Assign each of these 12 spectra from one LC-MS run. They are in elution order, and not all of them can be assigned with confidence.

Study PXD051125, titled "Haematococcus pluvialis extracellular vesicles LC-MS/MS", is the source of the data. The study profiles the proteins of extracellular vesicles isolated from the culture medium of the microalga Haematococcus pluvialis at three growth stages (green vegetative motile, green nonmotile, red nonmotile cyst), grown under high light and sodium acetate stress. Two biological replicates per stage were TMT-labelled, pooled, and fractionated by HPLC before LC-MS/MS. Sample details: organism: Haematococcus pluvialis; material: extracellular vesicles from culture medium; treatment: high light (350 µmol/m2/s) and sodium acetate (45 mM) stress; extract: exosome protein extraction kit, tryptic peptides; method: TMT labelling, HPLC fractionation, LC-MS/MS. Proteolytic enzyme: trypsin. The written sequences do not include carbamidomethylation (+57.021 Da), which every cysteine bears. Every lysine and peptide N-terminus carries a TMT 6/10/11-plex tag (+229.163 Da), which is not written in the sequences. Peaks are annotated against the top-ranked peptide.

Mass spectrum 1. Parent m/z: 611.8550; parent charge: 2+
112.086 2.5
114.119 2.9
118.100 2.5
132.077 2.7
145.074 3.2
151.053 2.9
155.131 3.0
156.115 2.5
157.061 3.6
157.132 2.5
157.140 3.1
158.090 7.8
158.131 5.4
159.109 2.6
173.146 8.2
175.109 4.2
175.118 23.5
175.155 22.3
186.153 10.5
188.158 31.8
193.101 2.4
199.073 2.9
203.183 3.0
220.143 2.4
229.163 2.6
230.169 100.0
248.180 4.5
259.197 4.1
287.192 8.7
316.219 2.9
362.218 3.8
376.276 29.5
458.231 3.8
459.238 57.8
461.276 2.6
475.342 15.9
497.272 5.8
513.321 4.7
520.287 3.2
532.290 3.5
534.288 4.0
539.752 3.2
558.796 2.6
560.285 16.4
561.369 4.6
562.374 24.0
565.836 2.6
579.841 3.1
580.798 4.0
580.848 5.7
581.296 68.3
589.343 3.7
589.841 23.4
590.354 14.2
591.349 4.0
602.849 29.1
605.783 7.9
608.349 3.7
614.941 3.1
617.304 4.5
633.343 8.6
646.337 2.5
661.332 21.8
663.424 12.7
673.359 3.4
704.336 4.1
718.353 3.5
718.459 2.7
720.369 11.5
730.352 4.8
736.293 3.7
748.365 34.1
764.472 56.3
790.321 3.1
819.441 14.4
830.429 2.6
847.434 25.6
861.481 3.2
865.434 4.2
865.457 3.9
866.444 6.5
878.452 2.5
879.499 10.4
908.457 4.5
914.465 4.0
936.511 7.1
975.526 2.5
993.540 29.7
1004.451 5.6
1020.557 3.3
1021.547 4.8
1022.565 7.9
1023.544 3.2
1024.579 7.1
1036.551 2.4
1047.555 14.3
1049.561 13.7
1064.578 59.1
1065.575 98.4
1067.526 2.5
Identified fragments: 376.276 is y1; 475.342 is y2; 562.374 is y3; 663.424 is y4; 764.472 is y5; 879.499 is y6; 936.511 is y7; 287.192 is b1; 459.238 is b3; 560.285 is b4; 661.332 is b5; 748.365 is b6; 847.434 is b7; 861.481 is y6-H2O; 730.352 is b6-H2O; 259.197 is a1; 316.219 is a2; 532.290 is a4; 633.343 is a5; 720.369 is a6; 819.441 is a7; 602.849 is precursor-H2O 2+; 230.169 is whole tag
Rank 1: GGDTTSVK (prob. 0.99)

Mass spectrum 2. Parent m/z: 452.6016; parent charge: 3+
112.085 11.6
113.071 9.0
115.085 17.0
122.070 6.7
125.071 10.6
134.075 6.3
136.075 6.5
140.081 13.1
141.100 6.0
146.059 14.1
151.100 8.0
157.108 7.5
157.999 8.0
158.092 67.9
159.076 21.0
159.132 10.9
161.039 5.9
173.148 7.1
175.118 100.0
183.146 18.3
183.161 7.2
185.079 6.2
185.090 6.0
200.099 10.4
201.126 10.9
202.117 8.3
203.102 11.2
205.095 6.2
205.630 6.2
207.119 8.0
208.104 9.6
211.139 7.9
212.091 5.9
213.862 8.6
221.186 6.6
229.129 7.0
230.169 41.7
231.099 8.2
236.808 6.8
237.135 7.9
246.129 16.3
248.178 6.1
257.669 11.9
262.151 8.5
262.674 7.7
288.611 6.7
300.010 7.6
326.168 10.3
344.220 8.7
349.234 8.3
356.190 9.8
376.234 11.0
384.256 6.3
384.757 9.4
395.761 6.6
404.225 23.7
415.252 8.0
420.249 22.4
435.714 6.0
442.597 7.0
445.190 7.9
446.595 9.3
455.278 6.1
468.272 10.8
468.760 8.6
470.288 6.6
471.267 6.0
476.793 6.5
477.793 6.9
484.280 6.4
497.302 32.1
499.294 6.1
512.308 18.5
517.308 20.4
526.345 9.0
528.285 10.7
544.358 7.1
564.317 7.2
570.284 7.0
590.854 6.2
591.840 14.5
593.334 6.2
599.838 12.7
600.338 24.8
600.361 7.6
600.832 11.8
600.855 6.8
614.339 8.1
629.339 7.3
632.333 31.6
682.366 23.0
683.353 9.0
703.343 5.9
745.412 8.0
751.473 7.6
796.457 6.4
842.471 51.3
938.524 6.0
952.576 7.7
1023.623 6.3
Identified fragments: 175.118 is y1; 262.151 is y2; 404.225 is y4; 517.308 is y5; 632.333 is y6; 745.412 is y7; 842.471 is y8; 257.669 is b2 2+; 420.249 is b5 2+; 952.576 is b6; 476.793 is b6 2+; 1023.623 is b7; 512.308 is b7 2+; 157.108 is y1-H2O; 158.092 is y1-NH3; 499.294 is y5-H2O; 497.302 is b2-NH3; 468.272 is b6-NH3 2+; 446.595 is precursor-H2O 3+; 326.168 is int. PLD; 230.169 is whole tag
Rank 1: QRPLDIAASR (prob. 0.99)

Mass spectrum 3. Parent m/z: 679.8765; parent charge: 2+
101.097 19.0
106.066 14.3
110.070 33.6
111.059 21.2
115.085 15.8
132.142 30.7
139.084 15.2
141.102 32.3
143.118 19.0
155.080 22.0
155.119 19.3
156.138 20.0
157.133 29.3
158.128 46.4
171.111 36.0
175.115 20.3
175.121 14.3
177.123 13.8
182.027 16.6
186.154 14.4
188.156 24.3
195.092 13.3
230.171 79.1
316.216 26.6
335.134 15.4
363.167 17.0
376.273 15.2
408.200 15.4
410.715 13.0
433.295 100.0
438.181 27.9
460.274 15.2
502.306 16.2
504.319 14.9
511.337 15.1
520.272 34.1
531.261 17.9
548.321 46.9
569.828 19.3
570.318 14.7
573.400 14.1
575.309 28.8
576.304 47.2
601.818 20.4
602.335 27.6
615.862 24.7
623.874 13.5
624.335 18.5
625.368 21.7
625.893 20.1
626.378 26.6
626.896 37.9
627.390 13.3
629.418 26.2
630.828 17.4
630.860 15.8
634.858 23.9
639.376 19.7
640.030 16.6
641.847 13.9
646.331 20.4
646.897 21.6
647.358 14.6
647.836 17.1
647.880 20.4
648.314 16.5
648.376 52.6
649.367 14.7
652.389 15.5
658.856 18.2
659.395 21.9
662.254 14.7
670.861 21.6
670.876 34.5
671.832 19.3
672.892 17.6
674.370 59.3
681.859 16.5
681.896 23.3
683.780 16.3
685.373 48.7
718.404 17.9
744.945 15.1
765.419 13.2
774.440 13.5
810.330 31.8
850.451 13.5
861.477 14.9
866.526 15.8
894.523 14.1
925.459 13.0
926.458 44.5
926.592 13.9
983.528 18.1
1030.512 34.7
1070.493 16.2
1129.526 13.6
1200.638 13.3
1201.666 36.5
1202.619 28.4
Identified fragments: 376.273 is y1; 433.295 is y2; 548.321 is y3; 685.373 is y4; 1030.512 is y7; 460.274 is b2; 674.370 is b4; 926.458 is b6; 670.876 is precursor-H2O 2+; 110.070 is imm(H)
Rank 1: VMDVHDGK (prob. 0.99)

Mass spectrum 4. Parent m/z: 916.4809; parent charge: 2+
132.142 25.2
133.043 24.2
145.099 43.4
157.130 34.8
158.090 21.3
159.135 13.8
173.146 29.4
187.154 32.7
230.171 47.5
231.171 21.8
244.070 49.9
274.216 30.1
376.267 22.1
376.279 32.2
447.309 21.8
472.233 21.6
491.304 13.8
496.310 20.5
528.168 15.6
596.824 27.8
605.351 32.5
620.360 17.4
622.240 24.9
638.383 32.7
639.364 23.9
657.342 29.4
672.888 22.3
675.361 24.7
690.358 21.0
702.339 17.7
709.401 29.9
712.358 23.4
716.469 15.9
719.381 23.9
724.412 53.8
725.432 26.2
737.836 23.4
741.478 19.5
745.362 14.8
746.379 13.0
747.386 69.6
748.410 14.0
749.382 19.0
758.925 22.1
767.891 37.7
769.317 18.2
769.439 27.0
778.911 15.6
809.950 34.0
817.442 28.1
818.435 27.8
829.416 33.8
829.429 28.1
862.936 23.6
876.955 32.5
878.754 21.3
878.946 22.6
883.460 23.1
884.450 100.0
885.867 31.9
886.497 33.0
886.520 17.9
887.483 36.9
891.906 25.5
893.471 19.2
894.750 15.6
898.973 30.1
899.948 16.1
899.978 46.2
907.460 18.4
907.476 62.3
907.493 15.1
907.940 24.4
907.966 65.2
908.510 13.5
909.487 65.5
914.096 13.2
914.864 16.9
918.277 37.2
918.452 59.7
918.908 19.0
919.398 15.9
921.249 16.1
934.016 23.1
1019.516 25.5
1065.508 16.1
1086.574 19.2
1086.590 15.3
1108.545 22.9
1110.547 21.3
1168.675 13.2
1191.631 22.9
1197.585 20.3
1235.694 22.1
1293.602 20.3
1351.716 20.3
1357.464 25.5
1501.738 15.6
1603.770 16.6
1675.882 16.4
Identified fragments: 376.279 is y1; 724.412 is y4; 887.483 is y5; 657.342 is y9 2+; 1501.738 is y11; 747.386 is b5; 1108.545 is b8; 620.360 is y3-NH3; 491.304 is a3; 907.476 is precursor-H2O 2+; 907.966 is precursor-NH3 2+; 230.171 is whole tag
Rank 1: TSTNNPTYSFNK (prob. 0.98)

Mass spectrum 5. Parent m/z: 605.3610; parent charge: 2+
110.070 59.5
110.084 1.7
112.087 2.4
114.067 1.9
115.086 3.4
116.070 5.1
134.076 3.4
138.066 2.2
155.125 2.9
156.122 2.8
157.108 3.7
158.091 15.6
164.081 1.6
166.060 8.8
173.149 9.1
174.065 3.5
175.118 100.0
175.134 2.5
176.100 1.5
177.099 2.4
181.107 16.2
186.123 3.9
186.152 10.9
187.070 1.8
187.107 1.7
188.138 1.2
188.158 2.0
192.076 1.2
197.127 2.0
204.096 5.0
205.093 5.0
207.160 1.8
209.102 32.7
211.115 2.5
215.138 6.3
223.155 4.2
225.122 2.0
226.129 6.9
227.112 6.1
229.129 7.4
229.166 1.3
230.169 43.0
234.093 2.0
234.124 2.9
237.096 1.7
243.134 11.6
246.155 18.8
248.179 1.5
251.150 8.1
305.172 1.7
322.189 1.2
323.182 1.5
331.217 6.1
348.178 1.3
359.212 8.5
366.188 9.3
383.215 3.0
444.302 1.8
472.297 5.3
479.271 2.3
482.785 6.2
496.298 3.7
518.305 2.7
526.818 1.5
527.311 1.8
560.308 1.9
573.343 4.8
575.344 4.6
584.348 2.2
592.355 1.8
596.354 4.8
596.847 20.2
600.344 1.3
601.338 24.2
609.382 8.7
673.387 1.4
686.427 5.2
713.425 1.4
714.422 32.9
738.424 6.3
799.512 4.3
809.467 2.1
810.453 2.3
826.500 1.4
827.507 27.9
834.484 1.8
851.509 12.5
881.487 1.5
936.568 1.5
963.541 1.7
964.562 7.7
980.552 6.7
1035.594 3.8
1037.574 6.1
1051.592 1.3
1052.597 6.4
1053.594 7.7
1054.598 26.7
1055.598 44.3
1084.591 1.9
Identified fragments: 175.118 is y1; 246.155 is y2; 383.215 is y3; 496.298 is y4; 609.382 is y5; 738.424 is y6; 851.509 is y7; 359.212 is b1; 472.297 is b2; 601.338 is b3; 714.422 is b4; 827.507 is b5; 964.562 is b6; 482.785 is b6 2+; 1035.594 is b7; 518.305 is b7 2+; 157.108 is y1-H2O; 158.091 is y1-NH3; 229.129 is y2-NH3; 366.188 is y3-NH3; 479.271 is y4-NH3; 592.355 is y5-NH3; 834.484 is y7-NH3; 331.217 is a1; 444.302 is a2; 573.343 is a3; 686.427 is a4; 799.512 is a5; 936.568 is a6; 596.354 is precursor-H2O 2+; 596.847 is precursor-NH3 2+; 181.107 is int. HA-CO; 209.102 is int. HA; 215.138 is int. IE-CO; 223.155 is int. IH-CO; 225.122 is int. IE-H2O; 243.134 is int. IE; 251.150 is int. IH; 322.189 is int. IHA; 110.070 is imm(H); 112.087 is imm(R-NH3); 230.169 is whole tag
Rank 1: EIELIHAR (prob. 0.50); alternatively ELELIHAR (prob. 0.50)
These differ only by I and L, which have the same mass.

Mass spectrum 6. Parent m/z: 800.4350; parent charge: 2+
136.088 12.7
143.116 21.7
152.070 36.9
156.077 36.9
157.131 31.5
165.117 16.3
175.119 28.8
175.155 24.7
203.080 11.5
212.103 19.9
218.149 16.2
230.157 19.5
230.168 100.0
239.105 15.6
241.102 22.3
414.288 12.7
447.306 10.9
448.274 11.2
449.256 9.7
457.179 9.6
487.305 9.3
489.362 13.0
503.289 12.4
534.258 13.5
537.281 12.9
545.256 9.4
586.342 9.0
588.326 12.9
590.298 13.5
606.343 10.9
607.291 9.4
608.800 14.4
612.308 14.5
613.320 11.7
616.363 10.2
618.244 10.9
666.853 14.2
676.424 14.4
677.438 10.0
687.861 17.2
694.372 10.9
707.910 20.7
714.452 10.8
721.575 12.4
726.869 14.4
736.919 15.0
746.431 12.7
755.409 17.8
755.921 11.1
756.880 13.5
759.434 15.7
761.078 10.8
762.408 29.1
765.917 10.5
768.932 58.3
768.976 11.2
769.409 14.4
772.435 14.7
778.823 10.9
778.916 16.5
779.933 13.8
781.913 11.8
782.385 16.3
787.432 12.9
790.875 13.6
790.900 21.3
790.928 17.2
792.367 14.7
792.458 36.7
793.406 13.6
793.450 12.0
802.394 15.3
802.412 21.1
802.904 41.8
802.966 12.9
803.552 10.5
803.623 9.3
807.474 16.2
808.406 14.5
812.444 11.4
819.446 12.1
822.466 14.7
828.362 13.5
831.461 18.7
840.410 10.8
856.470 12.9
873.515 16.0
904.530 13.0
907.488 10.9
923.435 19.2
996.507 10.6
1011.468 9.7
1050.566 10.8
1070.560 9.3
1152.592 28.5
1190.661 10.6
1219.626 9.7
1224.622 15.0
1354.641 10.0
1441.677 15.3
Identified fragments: 489.362 is y2; 677.438 is y4; 792.458 is y5; 907.488 is y6; 1152.592 is y9; 612.308 is y10 2+; 448.274 is b2; 606.343 is b4; 808.406 is b6; 923.435 is b7; 588.326 is b4-H2O; 230.168 is whole tag
Rank 1: FASASDDSTIK (prob. 0.90)

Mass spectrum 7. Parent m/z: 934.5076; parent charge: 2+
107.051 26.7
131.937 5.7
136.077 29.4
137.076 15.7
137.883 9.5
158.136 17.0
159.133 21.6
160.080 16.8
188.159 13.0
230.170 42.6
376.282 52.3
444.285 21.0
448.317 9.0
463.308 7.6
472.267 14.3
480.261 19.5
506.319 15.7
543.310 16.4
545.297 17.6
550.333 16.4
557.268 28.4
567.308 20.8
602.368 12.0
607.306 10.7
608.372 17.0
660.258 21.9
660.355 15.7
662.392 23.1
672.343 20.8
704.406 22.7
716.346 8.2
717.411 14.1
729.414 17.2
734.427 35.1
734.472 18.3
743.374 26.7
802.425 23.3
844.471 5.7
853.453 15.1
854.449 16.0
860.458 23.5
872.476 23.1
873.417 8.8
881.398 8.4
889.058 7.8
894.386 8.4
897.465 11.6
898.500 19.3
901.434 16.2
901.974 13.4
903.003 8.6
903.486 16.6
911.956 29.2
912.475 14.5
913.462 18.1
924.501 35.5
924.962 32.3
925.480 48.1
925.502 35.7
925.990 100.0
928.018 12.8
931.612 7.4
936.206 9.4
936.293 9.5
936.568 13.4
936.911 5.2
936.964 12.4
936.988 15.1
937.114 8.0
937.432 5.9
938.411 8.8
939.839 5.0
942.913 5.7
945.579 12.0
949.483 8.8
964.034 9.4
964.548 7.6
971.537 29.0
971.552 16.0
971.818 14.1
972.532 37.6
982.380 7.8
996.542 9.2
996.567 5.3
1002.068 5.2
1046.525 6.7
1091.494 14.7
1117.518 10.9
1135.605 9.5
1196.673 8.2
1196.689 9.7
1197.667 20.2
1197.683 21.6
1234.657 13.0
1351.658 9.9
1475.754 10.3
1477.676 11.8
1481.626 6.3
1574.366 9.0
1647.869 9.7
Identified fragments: 376.282 is y1; 734.427 is y4; 996.567 is y6; 1196.673 is y8; 472.267 is b2; 543.310 is b3; 672.343 is b4; 872.476 is b6; 971.537 is b7; 717.411 is y4-NH3; 854.449 is b6-H2O; 444.285 is a2; 844.471 is a6; 925.502 is precursor-H2O 2+; 925.990 is precursor-NH3 2+; 136.077 is imm(Y); 230.170 is whole tag
Rank 1: NQAESLVYQTEK (prob. 0.99)

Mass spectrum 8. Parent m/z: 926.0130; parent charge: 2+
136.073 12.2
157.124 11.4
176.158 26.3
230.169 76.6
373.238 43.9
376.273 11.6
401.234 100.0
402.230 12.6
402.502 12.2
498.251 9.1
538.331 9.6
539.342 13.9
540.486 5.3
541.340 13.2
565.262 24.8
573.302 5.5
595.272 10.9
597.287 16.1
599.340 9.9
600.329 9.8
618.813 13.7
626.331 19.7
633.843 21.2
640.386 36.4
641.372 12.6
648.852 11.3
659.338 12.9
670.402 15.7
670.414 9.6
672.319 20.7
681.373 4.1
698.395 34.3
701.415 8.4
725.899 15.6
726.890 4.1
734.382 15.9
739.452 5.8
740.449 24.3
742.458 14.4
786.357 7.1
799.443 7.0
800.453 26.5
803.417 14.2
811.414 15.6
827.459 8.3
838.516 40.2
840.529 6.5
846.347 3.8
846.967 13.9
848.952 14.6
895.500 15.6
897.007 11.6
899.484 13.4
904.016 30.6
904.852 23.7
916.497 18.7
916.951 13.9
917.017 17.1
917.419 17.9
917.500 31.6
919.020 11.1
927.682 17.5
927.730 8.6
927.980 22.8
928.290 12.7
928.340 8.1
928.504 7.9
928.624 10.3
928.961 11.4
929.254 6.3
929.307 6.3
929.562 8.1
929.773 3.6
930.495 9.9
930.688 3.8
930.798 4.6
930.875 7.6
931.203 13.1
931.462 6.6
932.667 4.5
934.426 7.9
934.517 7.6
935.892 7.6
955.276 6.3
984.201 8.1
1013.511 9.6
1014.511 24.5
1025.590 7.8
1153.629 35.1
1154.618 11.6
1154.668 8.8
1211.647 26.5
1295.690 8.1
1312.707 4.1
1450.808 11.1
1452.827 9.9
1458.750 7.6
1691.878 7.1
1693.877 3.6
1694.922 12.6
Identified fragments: 376.273 is y1; 539.342 is y2; 640.386 is y3; 739.452 is y4; 838.516 is y5; 1153.629 is y8; 1450.808 is y11; 725.899 is y11 2+; 401.234 is b2; 599.340 is b4; 698.395 is b5; 827.459 is b6; 1013.511 is b8; 1211.647 is b10; 1312.707 is b11; 681.373 is b5-NH3; 1295.690 is b11-NH3; 1458.750 is b12-NH3; 373.238 is a2; 917.017 is precursor-H2O 2+; 917.500 is precursor-NH3 2+; 136.073 is imm(Y); 230.169 is whole tag
Rank 1: GNPTVEADVVTYK (prob. 0.99)

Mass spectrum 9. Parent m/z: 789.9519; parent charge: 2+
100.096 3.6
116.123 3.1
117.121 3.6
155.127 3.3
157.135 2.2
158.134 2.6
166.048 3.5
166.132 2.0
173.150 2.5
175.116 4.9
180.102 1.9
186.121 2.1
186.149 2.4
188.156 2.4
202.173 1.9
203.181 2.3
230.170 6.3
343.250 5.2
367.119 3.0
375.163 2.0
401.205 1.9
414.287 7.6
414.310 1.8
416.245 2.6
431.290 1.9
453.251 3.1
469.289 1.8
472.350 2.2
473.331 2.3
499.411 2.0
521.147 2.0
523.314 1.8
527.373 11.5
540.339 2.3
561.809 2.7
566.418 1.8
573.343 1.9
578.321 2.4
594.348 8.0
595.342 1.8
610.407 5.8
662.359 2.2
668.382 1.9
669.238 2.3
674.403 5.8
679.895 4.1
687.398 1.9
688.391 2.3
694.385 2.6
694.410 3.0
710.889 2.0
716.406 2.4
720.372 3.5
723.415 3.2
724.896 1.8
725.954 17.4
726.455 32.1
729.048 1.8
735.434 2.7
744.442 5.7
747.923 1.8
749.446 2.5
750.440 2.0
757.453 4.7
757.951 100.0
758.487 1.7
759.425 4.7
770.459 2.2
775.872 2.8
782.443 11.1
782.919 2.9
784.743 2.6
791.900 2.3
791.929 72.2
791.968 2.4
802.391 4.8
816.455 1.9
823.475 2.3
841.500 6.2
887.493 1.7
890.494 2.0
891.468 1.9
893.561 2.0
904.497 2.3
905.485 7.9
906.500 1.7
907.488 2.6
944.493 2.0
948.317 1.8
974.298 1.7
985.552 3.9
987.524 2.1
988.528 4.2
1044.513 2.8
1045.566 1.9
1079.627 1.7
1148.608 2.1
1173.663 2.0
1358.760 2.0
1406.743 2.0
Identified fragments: 523.314 is y2; 594.348 is y3; 905.485 is y6; 453.251 is y6 2+; 343.250 is b1; 414.287 is b2; 527.373 is b3; 674.403 is b4; 985.552 is b7; 744.442 is y5-CH4SO; 887.493 is y6-H2O; 988.528 is y7-CH4SO; 1148.608 is y8-NH3; 610.407 is b4-CH4SO; 757.951 is precursor-CH4SO 2+; 230.170 is whole tag
Rank 1: IALM(+15.99)PVDAM(+15.99)K (prob. 0.90)

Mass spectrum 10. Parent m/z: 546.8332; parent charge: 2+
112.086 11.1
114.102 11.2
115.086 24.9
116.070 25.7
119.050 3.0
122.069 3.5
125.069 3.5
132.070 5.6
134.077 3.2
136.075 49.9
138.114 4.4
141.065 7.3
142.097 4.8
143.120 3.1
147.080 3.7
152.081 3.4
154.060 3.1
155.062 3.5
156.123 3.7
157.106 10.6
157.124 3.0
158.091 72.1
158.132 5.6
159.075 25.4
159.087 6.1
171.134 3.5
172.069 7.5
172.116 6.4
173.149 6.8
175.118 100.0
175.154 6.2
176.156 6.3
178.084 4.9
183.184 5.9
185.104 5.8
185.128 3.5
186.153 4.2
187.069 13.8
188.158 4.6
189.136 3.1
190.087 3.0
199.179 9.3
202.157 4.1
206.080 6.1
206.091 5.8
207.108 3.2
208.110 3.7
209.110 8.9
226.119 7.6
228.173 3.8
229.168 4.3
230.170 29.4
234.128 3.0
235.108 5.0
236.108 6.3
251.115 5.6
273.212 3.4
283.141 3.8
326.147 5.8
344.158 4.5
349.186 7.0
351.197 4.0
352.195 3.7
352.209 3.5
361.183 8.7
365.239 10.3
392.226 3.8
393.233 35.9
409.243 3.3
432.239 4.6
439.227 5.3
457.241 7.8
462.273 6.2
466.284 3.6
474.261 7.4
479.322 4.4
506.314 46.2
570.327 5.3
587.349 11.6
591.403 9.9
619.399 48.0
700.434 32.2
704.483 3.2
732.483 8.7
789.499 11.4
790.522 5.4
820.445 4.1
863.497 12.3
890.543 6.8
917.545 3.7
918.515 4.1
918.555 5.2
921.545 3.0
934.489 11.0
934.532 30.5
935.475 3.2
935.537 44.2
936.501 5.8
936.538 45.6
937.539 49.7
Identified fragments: 175.118 is y1; 361.183 is y3; 474.261 is y4; 587.349 is y5; 700.434 is y6; 393.233 is b1; 506.314 is b2; 619.399 is b3; 732.483 is b4; 789.499 is b5; 918.555 is b6; 157.106 is y1-H2O; 158.091 is y1-NH3; 344.158 is y3-NH3; 457.241 is y4-NH3; 570.327 is y5-NH3; 365.239 is a1; 591.403 is a3; 159.075 is int. GE-CO; 187.069 is int. GE; 112.086 is imm(R-NH3); 136.075 is imm(Y); 230.170 is whole tag
Rank 1: YIIIGER (prob. 0.98)

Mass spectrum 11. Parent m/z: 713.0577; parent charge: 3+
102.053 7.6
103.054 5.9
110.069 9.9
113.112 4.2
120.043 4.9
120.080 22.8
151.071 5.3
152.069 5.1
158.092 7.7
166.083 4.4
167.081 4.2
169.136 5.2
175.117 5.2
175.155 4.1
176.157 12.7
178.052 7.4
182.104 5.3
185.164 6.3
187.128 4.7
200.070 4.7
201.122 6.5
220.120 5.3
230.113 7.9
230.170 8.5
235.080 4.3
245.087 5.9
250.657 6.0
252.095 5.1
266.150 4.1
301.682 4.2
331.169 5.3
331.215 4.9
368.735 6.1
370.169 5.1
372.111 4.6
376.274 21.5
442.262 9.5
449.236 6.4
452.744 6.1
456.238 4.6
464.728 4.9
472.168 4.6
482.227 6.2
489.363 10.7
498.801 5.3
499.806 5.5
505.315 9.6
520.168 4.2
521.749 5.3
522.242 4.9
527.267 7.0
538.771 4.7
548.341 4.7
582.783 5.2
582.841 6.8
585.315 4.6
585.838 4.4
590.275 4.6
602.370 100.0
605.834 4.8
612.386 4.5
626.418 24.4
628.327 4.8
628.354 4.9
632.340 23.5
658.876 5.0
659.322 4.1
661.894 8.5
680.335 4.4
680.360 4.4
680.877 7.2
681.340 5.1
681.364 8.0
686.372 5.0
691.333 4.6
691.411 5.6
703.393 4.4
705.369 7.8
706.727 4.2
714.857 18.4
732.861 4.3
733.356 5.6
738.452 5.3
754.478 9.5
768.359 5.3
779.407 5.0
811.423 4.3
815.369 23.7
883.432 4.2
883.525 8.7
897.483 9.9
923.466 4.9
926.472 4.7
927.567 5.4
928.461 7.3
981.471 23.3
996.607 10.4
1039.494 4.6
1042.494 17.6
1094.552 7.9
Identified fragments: 376.274 is y1; 489.363 is y2; 626.418 is y3; 754.478 is y4; 883.525 is y5; 442.262 is y5 2+; 996.607 is y6; 498.801 is y6 2+; 548.341 is y7 2+; 661.894 is y9 2+; 897.483 is y14 2+; 585.315 is b4; 815.369 is b6; 928.461 is b7; 1042.494 is b8; 472.168 is int. PSGDD; 110.069 is imm(H); 230.170 is whole tag
Rank 1: NPSGDDINVLEQHIK (prob. 0.99)

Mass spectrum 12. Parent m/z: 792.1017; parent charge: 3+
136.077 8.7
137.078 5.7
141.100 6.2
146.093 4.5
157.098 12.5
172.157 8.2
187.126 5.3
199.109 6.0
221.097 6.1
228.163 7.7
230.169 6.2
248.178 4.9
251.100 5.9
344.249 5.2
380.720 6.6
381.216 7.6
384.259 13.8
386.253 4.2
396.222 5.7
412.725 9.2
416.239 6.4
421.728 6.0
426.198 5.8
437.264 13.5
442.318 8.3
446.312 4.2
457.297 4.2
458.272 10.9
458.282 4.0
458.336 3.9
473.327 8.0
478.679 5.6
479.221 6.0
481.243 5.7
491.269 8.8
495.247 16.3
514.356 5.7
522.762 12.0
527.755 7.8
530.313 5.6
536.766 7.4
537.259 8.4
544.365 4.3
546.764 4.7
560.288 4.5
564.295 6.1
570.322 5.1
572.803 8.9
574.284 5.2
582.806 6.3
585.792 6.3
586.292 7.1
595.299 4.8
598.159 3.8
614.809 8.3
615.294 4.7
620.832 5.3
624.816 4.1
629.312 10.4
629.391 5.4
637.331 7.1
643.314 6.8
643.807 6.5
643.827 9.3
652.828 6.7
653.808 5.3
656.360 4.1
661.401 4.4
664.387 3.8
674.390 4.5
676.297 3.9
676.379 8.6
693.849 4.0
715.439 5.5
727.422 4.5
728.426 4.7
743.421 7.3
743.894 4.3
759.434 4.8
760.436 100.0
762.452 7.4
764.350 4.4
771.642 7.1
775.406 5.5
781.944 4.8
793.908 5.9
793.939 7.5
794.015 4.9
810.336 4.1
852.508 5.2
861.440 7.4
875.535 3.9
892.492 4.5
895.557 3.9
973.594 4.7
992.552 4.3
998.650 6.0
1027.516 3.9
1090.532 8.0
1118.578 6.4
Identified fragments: 760.436 is y5; 380.720 is y5 2+; 437.264 is y6 2+; 458.282 is b2; 727.422 is b5; 1090.532 is b8; 743.421 is y5-NH3; 230.169 is whole tag
Rank 1: VEPTADM(+15.99)TVGGVVLPESAK (prob. 0.90)